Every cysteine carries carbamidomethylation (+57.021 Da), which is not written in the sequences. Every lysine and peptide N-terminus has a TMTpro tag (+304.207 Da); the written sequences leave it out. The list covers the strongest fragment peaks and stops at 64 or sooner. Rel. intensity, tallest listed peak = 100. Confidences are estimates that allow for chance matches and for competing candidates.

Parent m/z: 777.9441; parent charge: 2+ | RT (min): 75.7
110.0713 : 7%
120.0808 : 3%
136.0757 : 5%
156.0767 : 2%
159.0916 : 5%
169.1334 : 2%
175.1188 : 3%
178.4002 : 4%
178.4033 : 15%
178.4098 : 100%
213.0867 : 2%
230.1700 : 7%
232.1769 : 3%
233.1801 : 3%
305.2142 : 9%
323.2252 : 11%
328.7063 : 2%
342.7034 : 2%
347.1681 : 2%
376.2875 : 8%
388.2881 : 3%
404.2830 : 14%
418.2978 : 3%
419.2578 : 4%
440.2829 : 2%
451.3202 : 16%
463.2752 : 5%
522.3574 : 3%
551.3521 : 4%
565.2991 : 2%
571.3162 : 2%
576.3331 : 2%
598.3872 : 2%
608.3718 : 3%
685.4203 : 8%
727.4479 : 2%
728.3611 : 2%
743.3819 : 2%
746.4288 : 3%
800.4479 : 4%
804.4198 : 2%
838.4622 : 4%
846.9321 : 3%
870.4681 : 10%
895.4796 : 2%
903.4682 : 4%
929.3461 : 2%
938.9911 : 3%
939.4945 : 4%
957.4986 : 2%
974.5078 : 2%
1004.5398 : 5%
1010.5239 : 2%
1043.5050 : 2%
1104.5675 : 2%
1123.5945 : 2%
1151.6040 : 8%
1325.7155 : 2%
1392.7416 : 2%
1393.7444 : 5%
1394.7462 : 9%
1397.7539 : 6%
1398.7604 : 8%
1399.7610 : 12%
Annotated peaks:
451.32 → y1
598.39 → y2
685.42 → y3
800.45 → y4
1004.54 → y6
1151.60 → y7
404.28 → b1
551.35 → b2
608.37 → b3
870.47 → b5
957.50 → b6
1104.57 → b7
939.49 → b6-H2O
376.29 → a1
120.08 → immonium F
305.21 → tag ion
Possible sequences: {"VFGFDSFK": "very strong"}
Chemical formula: C63[13C]14H113N11[15N]4O18 | Intensity explained: 27% | Bond coverage: 7 of 7 | Source protein: ATP-dependent DNA helicase Q5 (RECQL5, O94762) | Protein positions: 23-30 | Organism: Homo sapiens | Measured neutral mass: 1553.874 Da | Residues whose order the peaks leave open: none

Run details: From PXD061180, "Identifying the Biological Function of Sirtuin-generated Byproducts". The sample is from Homo sapiens. Proteins were cut into peptides with trypsin. The instrument in this experiment was Orbitrap Fusion Lumos; ions were fragmented by HCD.